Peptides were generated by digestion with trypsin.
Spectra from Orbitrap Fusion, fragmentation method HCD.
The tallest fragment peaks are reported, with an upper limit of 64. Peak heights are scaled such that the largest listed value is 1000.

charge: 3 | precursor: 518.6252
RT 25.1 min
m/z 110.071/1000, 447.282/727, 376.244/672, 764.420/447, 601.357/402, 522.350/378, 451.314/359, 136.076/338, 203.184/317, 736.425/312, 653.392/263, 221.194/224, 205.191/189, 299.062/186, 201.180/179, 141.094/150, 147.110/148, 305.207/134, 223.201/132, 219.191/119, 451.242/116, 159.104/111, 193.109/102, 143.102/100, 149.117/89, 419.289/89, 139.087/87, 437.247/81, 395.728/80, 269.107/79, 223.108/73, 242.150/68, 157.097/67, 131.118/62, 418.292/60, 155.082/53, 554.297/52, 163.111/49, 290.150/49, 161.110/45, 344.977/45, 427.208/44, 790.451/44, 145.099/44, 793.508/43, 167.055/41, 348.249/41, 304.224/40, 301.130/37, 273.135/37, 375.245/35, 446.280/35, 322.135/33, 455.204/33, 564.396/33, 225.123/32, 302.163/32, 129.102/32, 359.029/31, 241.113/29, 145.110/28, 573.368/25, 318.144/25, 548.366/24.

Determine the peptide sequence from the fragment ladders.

The 3+ precursor at m/z 518.6252 corresponds to a neutral mass of 1552.854 Da.

y series, read from the C-terminus, beginning at water plus a proton (19.018):
y1 451.314: +432.296 = K(+304.21)
y2 522.350: +71.036 = A
y3 653.392: +131.042 = M
y4 790.451: +137.059 = H
Subtracting the last y ion from MH+: 763.41 = an open gap

Here is the b series, read from the N-terminus and starting from a proton (1.007):
b1 376.244: +375.237 = A with the terminal +304.21
b2 447.282: +71.038 = A
b4 601.357: +154.075 = possibly G + P (order not shown)
b5 764.420: +163.063 = Y

These singly charged ions give only part of the sequence: (itraq8)-AA<154.075>YHMAK(itraq8).

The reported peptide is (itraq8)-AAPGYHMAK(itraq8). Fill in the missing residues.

- PG: calculated 154.074, observed 154.075
Its calculated mass is 1552.865 Da, and the precursor gives 1552.854.

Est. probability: 99%
Ions assigned: 110.071 [H immonium] | 136.076 [Y immonium] | 155.082 [int(PG)] | 269.107 [int(HM)] | 301.130 [int(YH)] | 318.144 [int(PGY)] | 348.249 [a1] | 376.244 [b1] | 395.728 [y4++] | 419.289 [a2] | 447.282 [b2] | 451.242 [b6++] | 451.314 [y1] | 455.204 [int(PGYH)] | 522.350 [y2] | 554.297 [y7++] | 601.357 [b4] | 653.392 [y3] | 736.425 [a5] | 764.420 [b5] | 790.451 [y4]